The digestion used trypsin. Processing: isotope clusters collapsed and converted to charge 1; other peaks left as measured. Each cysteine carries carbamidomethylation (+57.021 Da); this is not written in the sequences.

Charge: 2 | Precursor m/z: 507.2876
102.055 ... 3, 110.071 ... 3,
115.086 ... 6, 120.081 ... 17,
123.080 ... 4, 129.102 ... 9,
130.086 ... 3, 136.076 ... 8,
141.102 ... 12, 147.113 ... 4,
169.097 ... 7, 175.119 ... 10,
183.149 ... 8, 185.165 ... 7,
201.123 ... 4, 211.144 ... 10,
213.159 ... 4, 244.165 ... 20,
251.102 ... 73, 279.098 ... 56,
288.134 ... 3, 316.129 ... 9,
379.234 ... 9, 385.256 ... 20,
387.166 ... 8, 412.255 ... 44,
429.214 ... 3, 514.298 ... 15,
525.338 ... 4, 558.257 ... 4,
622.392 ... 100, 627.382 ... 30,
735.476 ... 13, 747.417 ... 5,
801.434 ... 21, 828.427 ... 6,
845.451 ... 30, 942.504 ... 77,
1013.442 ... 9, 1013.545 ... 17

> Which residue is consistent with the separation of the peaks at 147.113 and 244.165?
The spacing of 97.052 matches proline (P), whose residue mass is 97.053.

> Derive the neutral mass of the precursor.
Take the m/z, subtract 1.00728, multiply what remains by 2, and you get 1012.561 Da.

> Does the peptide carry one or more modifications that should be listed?
No, none.

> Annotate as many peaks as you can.
147.113 y_1 +K, 244.165 y_2 +P, 412.255 y_4 +PA, 525.338 y_5 +L, 622.392 y_6 +P, 735.476 y_7 +I, 279.098 b_2 +DY, 129.102 y_1-H2O, 130.086 y_1-NH3, 251.102 a_2, 141.102 int PA-CO, 169.097 int PA, 183.149 int IP-CO, 211.144 int IP, 379.234 int PLPA, 136.076 imm. Y

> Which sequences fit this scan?
- DYIPLPAPK | 99%

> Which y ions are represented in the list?
y1, y2, y4, y5, y6 and y7.

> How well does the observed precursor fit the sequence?
Theoretical m/z 507.2869; mass error +1.3 ppm.